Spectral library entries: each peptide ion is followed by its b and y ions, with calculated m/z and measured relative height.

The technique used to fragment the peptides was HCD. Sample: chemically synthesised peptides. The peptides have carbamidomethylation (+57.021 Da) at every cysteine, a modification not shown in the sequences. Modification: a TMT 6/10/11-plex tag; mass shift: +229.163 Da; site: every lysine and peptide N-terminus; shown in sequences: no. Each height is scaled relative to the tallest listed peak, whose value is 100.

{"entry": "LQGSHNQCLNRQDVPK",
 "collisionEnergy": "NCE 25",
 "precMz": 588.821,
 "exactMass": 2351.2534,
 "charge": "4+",
 "mz": [237.1679,343.2543,376.2757,376.7163,433.7377,471.3128,473.3285,486.2954,497.7670,513.2667,528.3343,543.3169,555.9529,572.3969,577.7823,579.9720,594.2952,599.8589],
 "I": [31,6,19,35,48,6,100,3,18,8,12,9,4,22,9,14,86,21],
 "ion": ["y2++","b1","y1","b5++","b6++","b2","y2","y6++","b7++","b11+++","b3","y7++","b12+++","y3","b8++","y12+++","b13+++","y8++"]}

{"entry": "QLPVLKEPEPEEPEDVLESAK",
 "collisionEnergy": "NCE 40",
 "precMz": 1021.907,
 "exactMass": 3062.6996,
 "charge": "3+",
 "mz": [358.2288,376.2757,447.3128,471.3128,534.3448,568.3656,569.3916,633.9129,663.3875,667.4340,682.4393,746.9606,776.4716,780.5181,795.4870,860.0083,875.5400,924.5296,990.5669,1095.0907,1119.6095,1137.7760,1142.6017,1144.6249,1199.1437,1216.6622,1248.6779,1266.8186,1297.2042,1345.7048,1474.7474,1492.9139,1571.8002,1797.8955],
 "I": [100,29,17,58,38,6,14,26,27,25,5,22,24,16,3,7,21,10,10,9,3,8,2,1,2,34,3,9,4,4,1,3,10,4],
 "ion": ["b1","y1","y2","b2","y3","b3","b6++","b7++","y4","b4","b8++","b9++","y5","b5","b10++","b11++","y6","b12++","y7","b15++","y8","b6","y16++","b16++","y17++","y9","y18++","b7","y19++","y10","y11","b9","y12","y14"]}

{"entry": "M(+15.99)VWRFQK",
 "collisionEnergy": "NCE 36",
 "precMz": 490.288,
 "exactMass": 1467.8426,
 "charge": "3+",
 "mz": [252.6708,326.2050,376.2757,377.2056,404.2556,409.7309,476.2740,497.2952,504.3343,546.8294,651.4027,662.3533],
 "I": [2,8,100,15,8,9,28,23,67,59,75,5],
 "ion": ["y2++","y3++","y1","b1","y4++","b4++","b2","y5++","y2","y6++","y3","b3"]}

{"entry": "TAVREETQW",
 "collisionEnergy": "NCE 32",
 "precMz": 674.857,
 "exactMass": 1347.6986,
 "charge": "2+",
 "mz": [205.0972,329.2159,331.2179,333.1557,393.7372,402.2550,434.2034,458.2585,501.3234,508.7823,572.8116,657.4245,848.3897,915.5097,947.4581,1016.5574,1018.4952,1144.6160],
 "I": [19,8,16,10,15,11,4,39,14,20,100,3,3,3,4,4,12,7],
 "ion": ["y1","b4++","b1","y2","b5++","b2","y3","b6++","b3","b7++","b8++","b4","y6","b6","y7","b7","y8","b8"]}

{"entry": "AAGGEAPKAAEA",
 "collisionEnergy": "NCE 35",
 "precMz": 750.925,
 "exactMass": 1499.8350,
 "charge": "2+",
 "mz": [301.2073,429.2659,486.2874,570.8425,606.3611,615.3300,641.8796,686.3671,706.4009,718.4297,815.4824,886.5195,1015.5621,1072.5836],
 "I": [3,30,15,76,75,73,73,75,100,6,87,36,6,19],
 "ion": ["b1","b3","b4","b8++","b9++","b5","b10++","b6","b11++","y5","y6","y7","y8","y9"]}

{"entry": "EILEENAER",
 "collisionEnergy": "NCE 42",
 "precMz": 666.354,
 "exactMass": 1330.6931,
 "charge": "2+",
 "mz": [175.1190,304.1616,359.2128,375.1987,472.2969,489.2416,585.3809,618.2842,714.4235,747.3268,843.4661,860.4108,957.5090,973.4949,1028.5461],
 "I": [100,8,83,10,54,27,39,18,35,7,21,9,11,11,3],
 "ion": ["y1","y2","b1","y3","b2","y4","b3","y5","b4","y6","b5","y7","b6","y8","b7"]}

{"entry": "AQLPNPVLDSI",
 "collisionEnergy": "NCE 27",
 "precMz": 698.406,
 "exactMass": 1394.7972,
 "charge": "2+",
 "mz": [132.1019,219.1339,334.1609,447.2449,542.3500,639.4027,643.3661,753.4457,854.4618,949.5668,1062.6509,1177.6779],
 "I": [3,17,7,8,28,2,14,100,3,42,15,7],
 "ion": ["y1","y2","y3","y4","b3","b4","y6","b5","y8","b7","b8","b9"]}

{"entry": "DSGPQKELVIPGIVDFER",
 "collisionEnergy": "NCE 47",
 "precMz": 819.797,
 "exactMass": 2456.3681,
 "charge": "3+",
 "mz": [175.1190,226.1186,304.1616,345.1971,432.2292,451.2299,489.2506,536.3136,566.2569,586.3034,600.8349,657.3769,665.3253,706.9111,714.3620,763.4531,778.4094,835.4308,840.4902,932.4836,1045.5676,1071.6199,1144.6361,1200.6625,1257.7201,1313.7466,1386.7627],
 "I": [100,16,10,56,24,96,29,26,7,6,88,43,5,17,14,4,2,5,1,25,8,2,3,3,6,2,2],
 "ion": ["y1","y3++","y2","b1","b2","y3","b3","b6++","y4","b4","b7++","b8++","y5","b9++","b5","b10++","y6","y7","b12++","y8","y9","b6","y10","b7","y11","b8","y12"]}

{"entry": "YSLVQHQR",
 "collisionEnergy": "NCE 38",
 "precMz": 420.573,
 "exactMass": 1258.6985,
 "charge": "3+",
 "mz": [175.1190,220.6219,303.1775,440.2365,480.2656,568.2950,593.3496,667.3634,692.4180,780.4475],
 "I": [56,23,40,74,100,72,54,15,18,5],
 "ion": ["y1","y3++","y2","y3","b2","y4","b3","y5","b4","y6"]}

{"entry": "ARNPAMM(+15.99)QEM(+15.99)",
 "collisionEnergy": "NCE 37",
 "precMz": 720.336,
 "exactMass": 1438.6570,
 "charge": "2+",
 "mz": [166.0532,295.0958,301.2073,370.2242,423.1544,435.7445,457.3084,509.2622,571.3514,573.2915,637.8128,668.4041,739.4412,870.4818,1017.5172],
 "I": [73,17,12,50,8,73,27,42,46,44,94,8,56,100,29],
 "ion": ["y1","y2","b1","b5++","y3","b6++","b2","b7++","b3","b8++","b9++","b4","b5","b6","b7"]}